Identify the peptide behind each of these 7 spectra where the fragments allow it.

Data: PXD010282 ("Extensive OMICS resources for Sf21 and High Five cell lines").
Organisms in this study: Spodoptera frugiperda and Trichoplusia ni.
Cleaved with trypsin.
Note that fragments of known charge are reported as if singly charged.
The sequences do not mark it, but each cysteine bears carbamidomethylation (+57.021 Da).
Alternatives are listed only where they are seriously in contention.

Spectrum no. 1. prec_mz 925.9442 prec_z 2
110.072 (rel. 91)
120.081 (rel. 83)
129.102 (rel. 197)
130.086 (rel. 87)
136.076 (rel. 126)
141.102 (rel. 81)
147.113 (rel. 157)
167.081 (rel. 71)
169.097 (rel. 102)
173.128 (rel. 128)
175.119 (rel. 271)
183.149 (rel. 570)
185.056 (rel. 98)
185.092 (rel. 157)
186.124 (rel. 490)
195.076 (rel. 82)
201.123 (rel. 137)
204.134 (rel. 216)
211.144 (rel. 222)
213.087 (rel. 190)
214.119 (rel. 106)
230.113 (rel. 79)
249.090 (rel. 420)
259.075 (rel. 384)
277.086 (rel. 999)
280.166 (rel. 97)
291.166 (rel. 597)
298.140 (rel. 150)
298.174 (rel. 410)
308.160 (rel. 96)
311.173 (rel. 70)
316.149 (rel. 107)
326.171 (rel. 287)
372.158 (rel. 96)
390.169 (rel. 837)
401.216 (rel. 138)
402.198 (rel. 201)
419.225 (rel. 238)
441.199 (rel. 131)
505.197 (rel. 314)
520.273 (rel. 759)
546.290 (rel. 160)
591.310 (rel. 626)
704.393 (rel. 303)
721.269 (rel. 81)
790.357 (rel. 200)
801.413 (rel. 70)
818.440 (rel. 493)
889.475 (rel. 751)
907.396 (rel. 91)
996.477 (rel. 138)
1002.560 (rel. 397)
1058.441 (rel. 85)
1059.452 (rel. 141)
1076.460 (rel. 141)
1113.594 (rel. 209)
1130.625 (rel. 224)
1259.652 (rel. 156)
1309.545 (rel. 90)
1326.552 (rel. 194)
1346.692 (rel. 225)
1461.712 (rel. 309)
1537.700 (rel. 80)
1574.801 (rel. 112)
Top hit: M(+15.99)ELDSEQLANLATQSGK
How sure: 0.99
Theoretical neutral mass: 1849.8728 Da
Error: +0.6 ppm
Explained intensity: 72%
Backbone bonds with an ion: 15 of 16
Fragment assignments: y_1-H2O 129.10 | y_1-NH3 130.09 | y_1 147.11 | y_2-H2O 186.12 | y_2 204.13 | b_2-CH4SO 213.09 | int(TQ) 230.11 | a_2 249.09 | b_2-H2O 259.08 | b_2 277.09 | y_3 291.17 | int(LDS-H2O) 298.14 | int(LDS) 316.15 | b_3-CH4SO 326.17 | b_3-H2O 372.16 | b_3 390.17 | y_4-H2O 401.22 | y_4-NH3 402.20 | y_4 419.23 | b_4-CH4SO 441.20 | b_4 505.20 | y_5 520.27 | y_6 591.31 | y_7 704.39 | b_6 721.27 | y_8-NH3 801.41 | y_8 818.44 | y_9 889.48 | y_10 1002.56 | y_11-NH3 1113.59 | y_11 1130.63 | y_12 1259.65 | y_13 1346.69 | y_14 1461.71 | y_15 1574.80

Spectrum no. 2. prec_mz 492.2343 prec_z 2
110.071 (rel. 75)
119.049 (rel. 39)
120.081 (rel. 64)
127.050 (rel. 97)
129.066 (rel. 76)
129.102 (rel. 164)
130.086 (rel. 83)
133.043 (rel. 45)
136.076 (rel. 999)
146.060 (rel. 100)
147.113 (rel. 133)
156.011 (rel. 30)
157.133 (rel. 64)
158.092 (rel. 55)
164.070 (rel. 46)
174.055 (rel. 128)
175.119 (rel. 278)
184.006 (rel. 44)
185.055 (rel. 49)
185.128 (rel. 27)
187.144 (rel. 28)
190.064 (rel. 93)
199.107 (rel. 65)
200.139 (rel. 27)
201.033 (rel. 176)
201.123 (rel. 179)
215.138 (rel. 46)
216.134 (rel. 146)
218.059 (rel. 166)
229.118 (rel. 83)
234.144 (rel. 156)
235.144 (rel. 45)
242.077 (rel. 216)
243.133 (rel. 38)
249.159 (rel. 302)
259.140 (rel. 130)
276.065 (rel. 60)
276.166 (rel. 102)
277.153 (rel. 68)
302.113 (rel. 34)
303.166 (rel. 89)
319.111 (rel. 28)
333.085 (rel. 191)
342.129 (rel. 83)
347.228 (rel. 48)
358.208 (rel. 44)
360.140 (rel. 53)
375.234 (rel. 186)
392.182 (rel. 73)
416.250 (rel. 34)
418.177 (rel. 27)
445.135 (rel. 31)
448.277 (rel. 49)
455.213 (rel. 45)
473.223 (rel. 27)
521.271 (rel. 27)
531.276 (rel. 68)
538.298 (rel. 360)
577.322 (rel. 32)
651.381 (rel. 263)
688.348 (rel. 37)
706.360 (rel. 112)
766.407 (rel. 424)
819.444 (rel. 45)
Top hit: GCDLYVTR
How sure: 0.99
Theoretical neutral mass: 982.4542 Da
Error: -0.2 ppm
Explained intensity: 59%
Backbone bonds with an ion: 6 of 7
Fragment assignments: immonium C(cam) 133.04 | immonium Y 136.08 | y_1-NH3 158.09 | y_1 175.12 | a_2 190.06 | int(VT) 201.12 | b_2 218.06 | int(DL) 229.12 | int(LY-CO) 249.16 | y_2-NH3 259.14 | int(CD) 276.07 | y_2 276.17 | int(LY) 277.15 | b_3 333.09 | y_3-NH3 358.21 | y_3 375.23 | int(DLY) 392.18 | y_7-NH3^2 455.21 | y_4-NH3 521.27 | y_4 538.30 | y_5 651.38 | y_6 766.41

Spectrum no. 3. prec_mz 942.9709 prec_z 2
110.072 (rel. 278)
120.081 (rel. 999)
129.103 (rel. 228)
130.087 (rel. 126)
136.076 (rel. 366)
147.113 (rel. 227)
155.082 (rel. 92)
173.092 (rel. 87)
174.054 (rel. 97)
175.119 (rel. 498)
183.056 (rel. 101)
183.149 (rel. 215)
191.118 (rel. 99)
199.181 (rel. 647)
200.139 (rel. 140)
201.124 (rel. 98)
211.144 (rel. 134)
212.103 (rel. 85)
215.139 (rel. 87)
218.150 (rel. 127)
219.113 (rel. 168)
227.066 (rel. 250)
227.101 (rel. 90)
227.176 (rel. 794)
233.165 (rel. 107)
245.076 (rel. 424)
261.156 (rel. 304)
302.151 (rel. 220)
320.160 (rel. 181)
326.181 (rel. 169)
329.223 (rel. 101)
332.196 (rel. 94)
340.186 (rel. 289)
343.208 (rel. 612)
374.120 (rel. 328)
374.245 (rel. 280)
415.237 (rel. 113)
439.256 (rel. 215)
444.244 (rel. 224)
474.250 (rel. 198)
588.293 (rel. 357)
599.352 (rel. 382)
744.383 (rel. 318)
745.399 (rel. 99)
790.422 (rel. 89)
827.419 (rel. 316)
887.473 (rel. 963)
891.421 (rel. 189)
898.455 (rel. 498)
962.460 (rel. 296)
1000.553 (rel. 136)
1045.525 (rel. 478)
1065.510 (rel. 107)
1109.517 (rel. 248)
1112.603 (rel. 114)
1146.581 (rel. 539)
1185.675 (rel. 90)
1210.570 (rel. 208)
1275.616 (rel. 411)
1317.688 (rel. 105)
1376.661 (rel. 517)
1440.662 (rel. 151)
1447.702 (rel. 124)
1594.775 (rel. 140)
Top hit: ILFATETFAM(+15.99)GVNMPAR
How sure: 0.99
Theoretical neutral mass: 1883.9274 Da
Error: -0.1 ppm
Explained intensity: 57%
Backbone bonds with an ion: 12 of 16
Fragment assignments: immonium F 120.08 | y_1 175.12 | a_2 199.18 | b_2 227.18 | int(FAT-H2O) 302.15 | int(FAT) 320.16 | y_3-NH3 326.18 | int(LFA) 332.20 | y_3 343.21 | b_3 374.25 | y_4 474.25 | y_5 588.29 | y_7 744.38 | y_8-CH4SO 827.42 | y_8 891.42 | y_9-CH4SO 898.46 | y_9 962.46 | y_10-CH4SO 1045.53 | y_10 1109.52 | y_11-CH4SO 1146.58 | y_11 1210.57 | y_12-CH4SO 1275.62 | y_13-CH4SO 1376.66 | y_13 1440.66 | y_14-CH4SO 1447.70 | y_15-CH4SO 1594.78

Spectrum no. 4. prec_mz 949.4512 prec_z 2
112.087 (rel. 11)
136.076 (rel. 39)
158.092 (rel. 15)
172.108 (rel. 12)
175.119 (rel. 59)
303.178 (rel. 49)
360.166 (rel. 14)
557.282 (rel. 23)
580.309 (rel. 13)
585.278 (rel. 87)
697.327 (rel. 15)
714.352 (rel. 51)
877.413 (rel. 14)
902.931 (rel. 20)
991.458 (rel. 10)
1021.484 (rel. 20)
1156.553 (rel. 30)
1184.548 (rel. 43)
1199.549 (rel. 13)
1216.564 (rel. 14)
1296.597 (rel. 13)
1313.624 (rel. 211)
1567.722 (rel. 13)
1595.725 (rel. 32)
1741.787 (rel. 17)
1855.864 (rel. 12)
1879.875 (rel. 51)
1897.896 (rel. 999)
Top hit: (-17.03)-QPYGRPPQNYPGAGEAGR
How sure: 0.90
Theoretical neutral mass: 1896.8867 Da
Error: +0.6 ppm
Explained intensity: 93%
Backbone bonds with an ion: 7 of 17
Fragment assignments: immonium R-NH3 112.09 | immonium Y 136.08 | y_1-NH3 158.09 | y_1 175.12 | y_3 303.18 | a_5 557.28 | b_5 585.28 | y_8-NH3 697.33 | y_8 714.35 | y_9 877.41 | y_10 991.46 | b_9 1021.48 | a_10 1156.55 | b_10 1184.55 | y_12-NH3 1199.55 | y_12 1216.56 | y_13-NH3 1296.60 | y_13 1313.62 | a_15 1567.72 | b_15 1595.73 | p 1897.90

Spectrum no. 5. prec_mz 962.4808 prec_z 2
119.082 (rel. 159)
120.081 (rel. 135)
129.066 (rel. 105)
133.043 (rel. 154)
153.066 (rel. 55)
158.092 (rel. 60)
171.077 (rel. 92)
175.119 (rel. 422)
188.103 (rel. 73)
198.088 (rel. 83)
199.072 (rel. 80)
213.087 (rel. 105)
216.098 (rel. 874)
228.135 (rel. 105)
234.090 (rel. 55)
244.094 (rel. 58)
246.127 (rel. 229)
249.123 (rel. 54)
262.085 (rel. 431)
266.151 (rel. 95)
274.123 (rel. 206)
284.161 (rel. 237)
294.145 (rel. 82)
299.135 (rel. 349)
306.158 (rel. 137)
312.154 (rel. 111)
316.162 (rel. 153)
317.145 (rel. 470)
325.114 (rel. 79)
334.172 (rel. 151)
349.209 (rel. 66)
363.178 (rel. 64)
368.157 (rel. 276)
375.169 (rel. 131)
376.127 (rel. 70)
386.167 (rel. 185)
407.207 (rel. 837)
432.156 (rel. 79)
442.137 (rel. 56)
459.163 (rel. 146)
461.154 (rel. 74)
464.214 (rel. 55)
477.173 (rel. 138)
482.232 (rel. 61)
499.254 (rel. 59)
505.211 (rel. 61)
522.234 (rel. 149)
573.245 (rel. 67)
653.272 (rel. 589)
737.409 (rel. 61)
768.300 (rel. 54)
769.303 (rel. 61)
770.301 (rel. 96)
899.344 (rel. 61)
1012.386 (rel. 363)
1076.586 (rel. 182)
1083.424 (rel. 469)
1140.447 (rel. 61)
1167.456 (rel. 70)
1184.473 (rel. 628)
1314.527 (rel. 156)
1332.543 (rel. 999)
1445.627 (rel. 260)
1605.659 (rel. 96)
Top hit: ETVQFNEPEITSTVTTK
How sure: 0.60
Fragment assignments: immonium F 120.08 | b_2-H2O 213.09 | b_3-H2O 312.15 | y_3 349.21 | y_7 737.41 | y_10 1076.59

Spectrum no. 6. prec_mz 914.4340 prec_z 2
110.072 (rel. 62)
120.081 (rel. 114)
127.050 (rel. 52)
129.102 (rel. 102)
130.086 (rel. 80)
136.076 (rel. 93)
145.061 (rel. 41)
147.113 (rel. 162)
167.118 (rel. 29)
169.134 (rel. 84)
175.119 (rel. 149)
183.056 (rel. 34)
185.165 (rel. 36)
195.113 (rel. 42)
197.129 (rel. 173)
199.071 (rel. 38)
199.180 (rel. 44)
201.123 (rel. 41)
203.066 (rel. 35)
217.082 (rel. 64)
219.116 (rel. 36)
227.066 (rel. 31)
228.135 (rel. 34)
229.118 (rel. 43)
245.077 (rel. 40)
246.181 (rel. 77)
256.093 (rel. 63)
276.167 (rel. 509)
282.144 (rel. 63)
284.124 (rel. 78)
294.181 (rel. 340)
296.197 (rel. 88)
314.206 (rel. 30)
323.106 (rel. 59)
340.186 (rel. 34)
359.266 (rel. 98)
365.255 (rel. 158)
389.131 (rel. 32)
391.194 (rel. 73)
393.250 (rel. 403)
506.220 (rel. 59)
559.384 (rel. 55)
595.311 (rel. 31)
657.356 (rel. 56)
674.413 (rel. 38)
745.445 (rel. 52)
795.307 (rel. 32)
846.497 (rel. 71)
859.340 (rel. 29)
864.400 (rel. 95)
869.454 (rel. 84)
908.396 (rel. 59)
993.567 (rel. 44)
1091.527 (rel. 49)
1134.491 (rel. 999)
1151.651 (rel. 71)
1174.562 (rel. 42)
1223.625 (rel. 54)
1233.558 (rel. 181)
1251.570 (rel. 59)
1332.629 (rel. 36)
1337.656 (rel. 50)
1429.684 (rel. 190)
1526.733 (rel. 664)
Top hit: DSVPPVVPELSSDDDTR
How sure: 0.99
Theoretical neutral mass: 1826.8534 Da
Error: +0.0 ppm
Explained intensity: 65%
Backbone bonds with an ion: 12 of 16
Fragment assignments: int(PP-CO) 167.12 | int(VP-CO) 169.13 | y_1 175.12 | int(PP) 195.11 | int(VP) 197.13 | int(DT-H2O) 199.07 | int(LS) 201.12 | b_2 203.07 | int(DT) 217.08 | y_2 276.17 | b_3-H2O 284.12 | int(VPP) 294.18 | int(PVV) 296.20 | int(PEL) 340.19 | y_3 391.19 | int(VPPV) 393.25 | y_4 506.22 | b_6 595.31 | y_7 795.31 | y_8 908.40 | y_10 1134.49 | y_11 1233.56 | y_12 1332.63 | y_13 1429.68 | y_14 1526.73

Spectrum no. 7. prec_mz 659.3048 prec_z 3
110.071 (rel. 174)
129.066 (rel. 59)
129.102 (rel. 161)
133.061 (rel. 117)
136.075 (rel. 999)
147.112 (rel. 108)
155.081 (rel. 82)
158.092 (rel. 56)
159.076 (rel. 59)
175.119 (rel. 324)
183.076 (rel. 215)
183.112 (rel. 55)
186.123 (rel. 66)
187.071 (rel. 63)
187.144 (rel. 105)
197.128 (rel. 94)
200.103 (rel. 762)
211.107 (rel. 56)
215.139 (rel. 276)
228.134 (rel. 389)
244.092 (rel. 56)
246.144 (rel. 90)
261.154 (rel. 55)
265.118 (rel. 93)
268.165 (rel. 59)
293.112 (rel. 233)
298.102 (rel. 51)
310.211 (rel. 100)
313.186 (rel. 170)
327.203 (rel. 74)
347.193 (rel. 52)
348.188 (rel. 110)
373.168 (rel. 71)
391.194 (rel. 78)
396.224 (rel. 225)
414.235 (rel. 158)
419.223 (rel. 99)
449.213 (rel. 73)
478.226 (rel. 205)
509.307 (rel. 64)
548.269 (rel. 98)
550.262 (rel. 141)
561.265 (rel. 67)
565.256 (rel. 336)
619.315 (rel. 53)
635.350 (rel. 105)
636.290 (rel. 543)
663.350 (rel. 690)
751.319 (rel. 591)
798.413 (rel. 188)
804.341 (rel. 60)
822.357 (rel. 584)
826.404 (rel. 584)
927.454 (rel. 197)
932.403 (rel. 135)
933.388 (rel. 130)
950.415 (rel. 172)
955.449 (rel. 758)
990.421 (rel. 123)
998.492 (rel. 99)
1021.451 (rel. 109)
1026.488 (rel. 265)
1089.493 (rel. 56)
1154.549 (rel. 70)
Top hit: RYETLYEAQADASSSER
How sure: 0.99
Theoretical neutral mass: 1974.8919 Da
Error: +0.3 ppm
Explained intensity: 73%
Backbone bonds with an ion: 13 of 16
Taxon: Spodoptera frugiperda
Fragment assignments: immonium Y 136.08 | y_1-NH3 158.09 | int(AS) 159.08 | y_1 175.12 | int(AD) 187.07 | int(TL-CO) 187.14 | int(TL-H2O) 197.13 | int(AQ) 200.10 | int(TL) 215.14 | int(YE-CO) 265.12 | int(YE) 293.11 | y_3 391.19 | b_3 449.21 | y_4 478.23 | b_4 550.26 | y_5 565.26 | a_5 635.35 | y_6 636.29 | b_5 663.35 | y_7 751.32 | a_6 798.41 | y_8-H2O 804.34 | y_8 822.36 | b_6 826.40 | a_7 927.45 | y_9-H2O 932.40 | y_9-NH3 933.39 | y_9 950.42 | b_7 955.45 | a_8 998.49 | y_10 1021.45 | b_8 1026.49 | b_9 1154.55